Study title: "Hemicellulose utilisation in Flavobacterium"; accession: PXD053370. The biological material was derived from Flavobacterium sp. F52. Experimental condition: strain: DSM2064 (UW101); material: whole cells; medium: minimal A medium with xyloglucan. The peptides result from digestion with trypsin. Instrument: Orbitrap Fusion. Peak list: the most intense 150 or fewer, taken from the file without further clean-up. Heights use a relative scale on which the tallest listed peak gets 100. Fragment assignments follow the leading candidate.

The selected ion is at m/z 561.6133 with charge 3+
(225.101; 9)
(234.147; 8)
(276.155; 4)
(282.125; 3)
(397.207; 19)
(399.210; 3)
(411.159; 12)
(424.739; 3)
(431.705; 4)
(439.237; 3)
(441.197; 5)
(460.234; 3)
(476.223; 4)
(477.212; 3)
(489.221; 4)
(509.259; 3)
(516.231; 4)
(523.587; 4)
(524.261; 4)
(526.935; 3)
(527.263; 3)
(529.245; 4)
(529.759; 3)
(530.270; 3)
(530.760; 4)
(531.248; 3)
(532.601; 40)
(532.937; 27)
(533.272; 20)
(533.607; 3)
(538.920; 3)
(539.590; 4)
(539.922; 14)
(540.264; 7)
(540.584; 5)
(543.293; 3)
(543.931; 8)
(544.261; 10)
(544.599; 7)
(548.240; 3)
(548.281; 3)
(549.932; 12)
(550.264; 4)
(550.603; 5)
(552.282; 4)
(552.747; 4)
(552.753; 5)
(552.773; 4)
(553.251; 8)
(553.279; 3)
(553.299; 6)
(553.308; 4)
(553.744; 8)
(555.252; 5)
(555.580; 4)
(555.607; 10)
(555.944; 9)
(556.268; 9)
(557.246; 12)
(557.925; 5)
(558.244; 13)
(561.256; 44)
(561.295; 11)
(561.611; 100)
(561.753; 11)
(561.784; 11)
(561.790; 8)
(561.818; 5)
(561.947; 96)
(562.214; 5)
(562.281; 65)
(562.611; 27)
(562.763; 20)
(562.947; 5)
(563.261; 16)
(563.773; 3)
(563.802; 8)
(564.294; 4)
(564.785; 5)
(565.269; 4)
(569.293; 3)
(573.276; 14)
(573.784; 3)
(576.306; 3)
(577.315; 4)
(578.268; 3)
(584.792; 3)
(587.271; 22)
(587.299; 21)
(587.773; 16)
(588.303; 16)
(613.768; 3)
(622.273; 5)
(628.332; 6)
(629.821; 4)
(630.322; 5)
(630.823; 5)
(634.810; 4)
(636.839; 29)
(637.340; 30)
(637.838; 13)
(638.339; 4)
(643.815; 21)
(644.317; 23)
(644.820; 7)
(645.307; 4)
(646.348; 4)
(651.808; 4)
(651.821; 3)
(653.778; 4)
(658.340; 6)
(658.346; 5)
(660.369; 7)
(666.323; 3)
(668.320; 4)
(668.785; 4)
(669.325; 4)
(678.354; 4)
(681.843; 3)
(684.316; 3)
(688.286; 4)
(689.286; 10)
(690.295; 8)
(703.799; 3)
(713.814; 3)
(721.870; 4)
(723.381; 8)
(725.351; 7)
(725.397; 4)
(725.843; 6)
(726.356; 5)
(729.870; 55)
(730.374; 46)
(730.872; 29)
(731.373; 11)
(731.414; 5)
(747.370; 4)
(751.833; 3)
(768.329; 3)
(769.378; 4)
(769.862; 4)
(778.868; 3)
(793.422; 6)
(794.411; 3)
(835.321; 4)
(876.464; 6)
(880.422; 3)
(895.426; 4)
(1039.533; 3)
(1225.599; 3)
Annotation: 234.147 y2 | 397.207 y3 | 793.422 y6 | 636.839 y10++ | 729.870 y12++ | 532.601 y13+++ | 225.101 b2 | 282.125 b3 | 411.159 b4 | 587.271 b10++ | 643.815 b11++ | 725.351 b12++ | 678.354 y5-H2O | 628.332 y10-NH3++ | 578.268 b10-H2O++ | 634.810 b11-H2O++ | 555.607 precursor-H2O+++ | 561.611 precursor+++ | 550.264 internal-WLYS | 532.937 y13+++ iso1 | 533.272 y13+++ iso2 | 533.607 y13+++ iso3 | 555.944 precursor-H2O+++ iso1 | 587.773 b10++ iso1 | 637.340 y10++ iso1 | 637.838 y10++ iso2 | 638.339 y10++ iso3 | 644.317 b11++ iso1 | 644.820 b11++ iso2 | 730.374 y12++ iso1 | 730.872 y12++ iso2 | 731.373 y12++ iso3
Likeliest peptide: SHGEPPREPWLYSK
ID confidence: very strong, 99%
Theoretical neutral mass: 1681.8213 Da
Error: -1.9 ppm
Share of listed intensity explained: 41%
Bond coverage: 8 of 13
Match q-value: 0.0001
Neutral mass: 1681.818 Da
Order taken from the database: P5-E8, P9-W10, S13-K14